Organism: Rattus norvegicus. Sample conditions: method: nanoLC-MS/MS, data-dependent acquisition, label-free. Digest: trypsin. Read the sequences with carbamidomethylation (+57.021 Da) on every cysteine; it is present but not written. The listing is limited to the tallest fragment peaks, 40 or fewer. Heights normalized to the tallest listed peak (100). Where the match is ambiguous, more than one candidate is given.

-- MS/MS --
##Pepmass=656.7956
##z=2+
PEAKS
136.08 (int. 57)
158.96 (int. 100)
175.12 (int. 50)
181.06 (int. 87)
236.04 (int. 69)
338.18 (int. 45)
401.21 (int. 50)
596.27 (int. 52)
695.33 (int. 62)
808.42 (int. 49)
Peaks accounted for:
m/z 175.12: y1 +R
m/z 338.18: y2 +Y
m/z 596.27: y4 +EE
m/z 695.33: y5 +V
m/z 808.42: y6 +L
m/z 136.08: imm(Y)
Putative peptide: NM[+15.9949]QDLVEEYR
Estimated probability: 99%
Elemental formula: C54H85N15O21S
Monoisotopic mass: 1311.5765 Da
Precursor mass error: +0.1 ppm
Share of listed intensity explained: 51%
Bonds covered: 5 of 9
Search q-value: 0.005
Order not fixed by the main ion series: N1-D4